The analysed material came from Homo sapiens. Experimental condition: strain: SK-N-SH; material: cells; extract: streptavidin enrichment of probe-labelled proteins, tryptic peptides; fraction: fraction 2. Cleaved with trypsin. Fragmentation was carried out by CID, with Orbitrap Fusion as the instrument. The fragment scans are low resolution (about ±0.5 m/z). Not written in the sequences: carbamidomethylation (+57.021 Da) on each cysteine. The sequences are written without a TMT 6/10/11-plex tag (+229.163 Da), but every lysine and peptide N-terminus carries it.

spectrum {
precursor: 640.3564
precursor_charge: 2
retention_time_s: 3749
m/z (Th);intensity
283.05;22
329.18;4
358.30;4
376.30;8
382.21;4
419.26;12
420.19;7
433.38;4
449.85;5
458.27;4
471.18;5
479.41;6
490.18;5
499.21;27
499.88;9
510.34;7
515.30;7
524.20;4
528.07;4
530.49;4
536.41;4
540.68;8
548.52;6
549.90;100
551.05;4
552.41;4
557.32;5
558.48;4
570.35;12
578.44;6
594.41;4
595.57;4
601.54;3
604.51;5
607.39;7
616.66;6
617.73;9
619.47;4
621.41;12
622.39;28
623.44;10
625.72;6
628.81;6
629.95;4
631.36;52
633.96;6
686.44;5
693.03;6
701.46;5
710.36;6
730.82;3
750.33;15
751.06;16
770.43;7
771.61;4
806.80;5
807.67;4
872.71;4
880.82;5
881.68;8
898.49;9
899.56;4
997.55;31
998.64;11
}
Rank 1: QLVAEQVTY (0.99)
Modifications: only the fixed ones
Elemental formula: C55[13C]4H95N12[15N]O18
Precursor mass error: -3.1 ppm
Share of listed intensity explained: 27%
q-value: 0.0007
Protein: DNA replication licensing factor MCM2 (MCM2, P49736)
Location: 838-846
Residues whose order the peaks leave open: L2-V3, A4-E5, T8-Y9
Peak identities: 283.05 -> y_2; 382.21 -> y_3; 710.36 -> y_6; 358.30 -> b_1; 570.35 -> b_3; 770.43 -> b_5; 898.49 -> b_6; 997.55 -> b_7; 552.41 -> b_3-H2O; 631.36 -> p-H2O++; 771.61 -> b_5 isotope; 899.56 -> b_6 isotope; 998.64 -> b_7 isotope